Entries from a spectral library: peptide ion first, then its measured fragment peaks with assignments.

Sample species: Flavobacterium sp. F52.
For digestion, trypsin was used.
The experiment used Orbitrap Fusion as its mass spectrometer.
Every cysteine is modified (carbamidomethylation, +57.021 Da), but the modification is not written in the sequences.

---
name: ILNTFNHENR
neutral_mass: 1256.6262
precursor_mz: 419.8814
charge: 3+
msms:
- Mz: 227.177
  h: 8
  ann: "b2"
- Mz: 231.100
  h: 13
- Mz: 252.117
  h: 10
- Mz: 272.135
  h: 9
  ann: "y2-NH3"
- Mz: 278.133
  h: 10
  ann: "y4(2+)"
- Mz: 282.637
  h: 7
- Mz: 285.212
  h: 7
- Mz: 286.152
  h: 6
- Mz: 289.163
  h: 20
  ann: "y2"
- Mz: 290.717
  h: 10
- Mz: 301.133
  h: 7
- Mz: 311.174
  h: 8
- Mz: 312.180
  h: 8
- Mz: 331.198
  h: 9
- Mz: 335.157
  h: 11
  ann: "y5(2+)"
- Mz: 363.151
  h: 7
- Mz: 381.152
  h: 18
  ann: "int(NHE)"
- Mz: 382.686
  h: 6
- Mz: 400.173
  h: 12
  ann: "y6-NH3(2+)"
- Mz: 400.192
  h: 15
  ann: "y3-H2O"
- Mz: 402.716
  h: 10
- Mz: 406.199
  h: 8
- Mz: 407.104
  h: 11
- Mz: 408.689
  h: 32
  ann: "y6(2+)"
- Mz: 411.222
  h: 10
- Mz: 411.681
  h: 10
- Mz: 418.204
  h: 25
  ann: "y3"
- Mz: 422.205
  h: 7
- Mz: 422.279
  h: 6
- Mz: 431.231
  h: 10
- Mz: 446.191
  h: 9
- Mz: 450.205
  h: 17
  ann: "y7-H2O(2+)"
- Mz: 451.200
  h: 15
- Mz: 455.735
  h: 6
- Mz: 459.211
  h: 32
  ann: "y7(2+)"
- Mz: 459.715
  h: 32
  ann: "y7(2+) M+1"
- Mz: 464.207
  h: 19
- Mz: 466.240
  h: 30
- Mz: 468.202
  h: 8
- Mz: 471.299
  h: 6
- Mz: 477.711
  h: 7
- Mz: 481.688
  h: 11
- Mz: 483.225
  h: 11
- Mz: 486.722
  h: 10
- Mz: 487.215
  h: 7
- Mz: 490.203
  h: 7
- Mz: 491.205
  h: 8
- Mz: 495.182
  h: 6
- Mz: 495.339
  h: 11
- Mz: 498.721
  h: 12
- Mz: 499.208
  h: 15
- Mz: 499.708
  h: 18
- Mz: 500.201
  h: 13
- Mz: 507.227
  h: 17
  ann: "y8-H2O(2+)"
- Mz: 507.724
  h: 69
  ann: "y8-NH3(2+)"
- Mz: 515.182
  h: 7
- Mz: 516.235
  h: 39
  ann: "y8(2+)"
- Mz: 521.722
  h: 12
- Mz: 538.236
  h: 11
  ann: "y4-NH3"
- Mz: 545.292
  h: 8
- Mz: 546.261
  h: 9
- Mz: 548.303
  h: 7
- Mz: 550.276
  h: 9
- Mz: 555.262
  h: 100
  ann: "y4"
- Mz: 557.249
  h: 8
- Mz: 563.411
  h: 8
- Mz: 563.763
  h: 10
- Mz: 564.270
  h: 25
  ann: "y9-NH3(2+)"
- Mz: 564.304
  h: 9
- Mz: 565.262
  h: 12
- Mz: 567.287
  h: 47
- Mz: 572.777
  h: 25
  ann: "y9(2+)"
- Mz: 577.256
  h: 9
- Mz: 580.426
  h: 52
- Mz: 591.393
  h: 8
- Mz: 593.248
  h: 6
- Mz: 608.423
  h: 92
- Mz: 614.269
  h: 11
- Mz: 617.322
  h: 13
- Mz: 634.380
  h: 8
- Mz: 635.243
  h: 7
- Mz: 639.353
  h: 9
- Mz: 639.369
  h: 8
- Mz: 640.357
  h: 9
- Mz: 645.354
  h: 7
- Mz: 647.366
  h: 7
- Mz: 650.315
  h: 8
- Mz: 652.278
  h: 15
  ann: "y5-NH3"
- Mz: 665.345
  h: 7
- Mz: 669.305
  h: 92
  ann: "y5"
- Mz: 669.346
  h: 7
- Mz: 680.276
  h: 7
- Mz: 699.345
  h: 19
- Mz: 709.352
  h: 7
- Mz: 799.343
  h: 13
  ann: "y6-NH3"
- Mz: 799.385
  h: 10
- Mz: 816.373
  h: 63
  ann: "y6"
- Mz: 856.387
  h: 7
- Mz: 917.420
  h: 25
  ann: "y7"
- Mz: 1042.433
  h: 10
Posterior probability: 99%

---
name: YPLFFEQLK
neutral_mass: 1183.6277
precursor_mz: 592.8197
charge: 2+
msms:
- Mz: 211.144
  h: 5
- Mz: 258.114
  h: 7
- Mz: 261.138
  h: 8
- Mz: 294.155
  h: 4
- Mz: 294.184
  h: 5
- Mz: 311.171
  h: 9
- Mz: 317.216
  h: 9
- Mz: 349.247
  h: 9
- Mz: 356.193
  h: 10
  ann: "b3-H2O"
- Mz: 357.179
  h: 14
- Mz: 359.179
  h: 12
- Mz: 371.230
  h: 9
  ann: "y3-NH3"
- Mz: 388.251
  h: 10
  ann: "y3"
- Mz: 415.146
  h: 10
- Mz: 421.618
  h: 7
- Mz: 442.265
  h: 15
- Mz: 444.291
  h: 6
- Mz: 444.789
  h: 10
- Mz: 447.254
  h: 6
- Mz: 454.761
  h: 6
- Mz: 455.208
  h: 6
- Mz: 460.274
  h: 7
- Mz: 460.737
  h: 9
- Mz: 471.255
  h: 5
- Mz: 489.263
  h: 8
- Mz: 492.258
  h: 6
- Mz: 497.248
  h: 12
- Mz: 511.285
  h: 78
  ann: "y8(2+)"
- Mz: 512.282
  h: 9
- Mz: 517.296
  h: 8
  ann: "y4"
- Mz: 533.299
  h: 5
- Mz: 534.287
  h: 7
- Mz: 535.771
  h: 12
- Mz: 536.210
  h: 7
- Mz: 538.279
  h: 7
- Mz: 541.243
  h: 5
- Mz: 542.260
  h: 9
- Mz: 550.312
  h: 10
- Mz: 552.249
  h: 5
- Mz: 553.272
  h: 10
- Mz: 557.301
  h: 5
- Mz: 568.276
  h: 10
- Mz: 569.337
  h: 10
- Mz: 575.340
  h: 8
- Mz: 579.825
  h: 11
- Mz: 583.341
  h: 12
- Mz: 583.816
  h: 5
  ann: "parent-H2O(2+)"
- Mz: 584.304
  h: 8
  ann: "parent-NH3(2+)"
- Mz: 595.342
  h: 18
- Mz: 602.356
  h: 22
- Mz: 603.346
  h: 18
- Mz: 605.275
  h: 8
- Mz: 606.386
  h: 7
- Mz: 614.382
  h: 9
- Mz: 616.315
  h: 5
- Mz: 620.284
  h: 8
- Mz: 621.314
  h: 6
- Mz: 631.340
  h: 8
- Mz: 646.362
  h: 5
  ann: "y5-H2O"
- Mz: 648.300
  h: 8
- Mz: 649.316
  h: 6
- Mz: 650.301
  h: 10
- Mz: 664.367
  h: 24
  ann: "y5"
- Mz: 665.331
  h: 11
- Mz: 673.852
  h: 11
- Mz: 677.435
  h: 5
- Mz: 710.382
  h: 5
- Mz: 715.432
  h: 18
- Mz: 727.446
  h: 7
- Mz: 745.471
  h: 7
- Mz: 755.439
  h: 12
- Mz: 758.385
  h: 9
- Mz: 762.381
  h: 6
  ann: "int(PLFFEQ)"
- Mz: 764.396
  h: 5
- Mz: 765.417
  h: 7
- Mz: 773.414
  h: 7
- Mz: 775.965
  h: 9
- Mz: 793.422
  h: 6
  ann: "y6-H2O"
- Mz: 794.409
  h: 8
  ann: "y6-NH3"
- Mz: 803.495
  h: 6
- Mz: 811.431
  h: 100
  ann: "y6"
- Mz: 819.450
  h: 6
- Mz: 828.514
  h: 11
- Mz: 874.486
  h: 7
- Mz: 876.446
  h: 7
- Mz: 884.491
  h: 8
- Mz: 888.569
  h: 16
- Mz: 893.431
  h: 9
- Mz: 894.459
  h: 5
- Mz: 900.446
  h: 7
- Mz: 924.516
  h: 44
  ann: "y7"
- Mz: 941.461
  h: 5
- Mz: 943.431
  h: 8
- Mz: 943.558
  h: 13
- Mz: 958.489
  h: 9
- Mz: 1005.588
  h: 5
- Mz: 1021.565
  h: 11
  ann: "y8"
- Mz: 1022.566
  h: 24
- Mz: 1071.611
  h: 6
- Mz: 1082.543
  h: 5
Posterior probability: 99%

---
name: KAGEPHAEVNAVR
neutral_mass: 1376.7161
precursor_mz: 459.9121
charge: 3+
msms:
- Mz: 217.075
  h: 3
- Mz: 235.122
  h: 6
- Mz: 257.162
  h: 3
  ann: "b3"
- Mz: 271.158
  h: 3
  ann: "y5-NH3(2+)"
- Mz: 280.166
  h: 3
- Mz: 288.150
  h: 3
- Mz: 296.667
  h: 9
- Mz: 297.162
  h: 5
- Mz: 302.150
  h: 4
  ann: "b6-NH3(2+)"
- Mz: 302.647
  h: 3
- Mz: 311.164
  h: 8
- Mz: 340.206
  h: 4
- Mz: 345.230
  h: 4
  ann: "y3"
- Mz: 346.187
  h: 5
- Mz: 355.161
  h: 3
  ann: "int(AGEP)"
- Mz: 357.239
  h: 3
- Mz: 359.155
  h: 3
- Mz: 364.160
  h: 3
  ann: "int(EPH)"
- Mz: 365.807
  h: 6
- Mz: 369.196
  h: 2
- Mz: 371.157
  h: 4
- Mz: 373.388
  h: 5
- Mz: 383.217
  h: 3
- Mz: 386.207
  h: 5
  ann: "b4"
- Mz: 393.189
  h: 4
- Mz: 401.695
  h: 4
  ann: "b8-H2O(2+)"
- Mz: 404.174
  h: 3
- Mz: 410.697
  h: 4
  ann: "b8(2+)"
- Mz: 411.209
  h: 4
- Mz: 419.195
  h: 2
- Mz: 421.182
  h: 4
  ann: "int(GEPH)"
- Mz: 425.214
  h: 3
- Mz: 425.894
  h: 4
- Mz: 426.164
  h: 4
- Mz: 439.169
  h: 3
- Mz: 442.195
  h: 4
- Mz: 446.208
  h: 3
- Mz: 446.238
  h: 3
- Mz: 448.241
  h: 42
  ann: "y8(2+)"
- Mz: 448.897
  h: 2
- Mz: 453.230
  h: 11
- Mz: 454.231
  h: 14
  ann: "parent-NH3(3+)"
- Mz: 455.271
  h: 2
- Mz: 464.219
  h: 4
- Mz: 464.230
  h: 5
- Mz: 465.231
  h: 6
- Mz: 466.255
  h: 5
- Mz: 473.748
  h: 3
- Mz: 483.251
  h: 8
- Mz: 483.257
  h: 8
  ann: "b5"
- Mz: 483.766
  h: 3
- Mz: 487.764
  h: 4
  ann: "y9-H2O(2+)"
- Mz: 492.220
  h: 5
- Mz: 495.258
  h: 4
- Mz: 496.767
  h: 42
  ann: "y9(2+)"
- Mz: 498.261
  h: 8
- Mz: 499.733
  h: 4
- Mz: 506.245
  h: 3
- Mz: 513.303
  h: 3
- Mz: 516.310
  h: 3
- Mz: 517.249
  h: 2
  ann: "b10(2+)"
- Mz: 522.781
  h: 3
- Mz: 525.272
  h: 3
- Mz: 534.279
  h: 4
- Mz: 535.267
  h: 3
- Mz: 544.262
  h: 4
  ann: "b11-NH3(2+)"
- Mz: 552.281
  h: 9
  ann: "y10-H2O(2+)"
- Mz: 552.308
  h: 3
- Mz: 553.773
  h: 4
- Mz: 558.333
  h: 18
  ann: "y5"
- Mz: 563.249
  h: 11
- Mz: 573.802
  h: 3
- Mz: 575.787
  h: 3
- Mz: 587.808
  h: 5
- Mz: 589.803
  h: 4
  ann: "y11(2+)"
- Mz: 590.291
  h: 5
- Mz: 616.307
  h: 10
  ann: "y12-H2O(2+)"
- Mz: 621.293
  h: 2
- Mz: 622.293
  h: 4
- Mz: 625.314
  h: 32
  ann: "y12(2+)"
- Mz: 626.806
  h: 4
- Mz: 630.298
  h: 5
- Mz: 631.301
  h: 9
- Mz: 669.361
  h: 3
  ann: "y6-H2O"
- Mz: 687.376
  h: 47
  ann: "y6"
- Mz: 687.424
  h: 2
- Mz: 688.427
  h: 4
- Mz: 692.299
  h: 4
- Mz: 693.365
  h: 3
- Mz: 712.372
  h: 3
- Mz: 720.354
  h: 4
- Mz: 740.404
  h: 3
  ann: "y7-H2O"
- Mz: 741.390
  h: 3
  ann: "y7-NH3"
- Mz: 744.317
  h: 3
- Mz: 758.413
  h: 100
  ann: "y7"
- Mz: 791.398
  h: 3
- Mz: 792.359
  h: 2
- Mz: 895.470
  h: 17
  ann: "y8"
- Mz: 978.444
  h: 4
- Mz: 992.531
  h: 9
  ann: "y9"
Posterior probability: 99%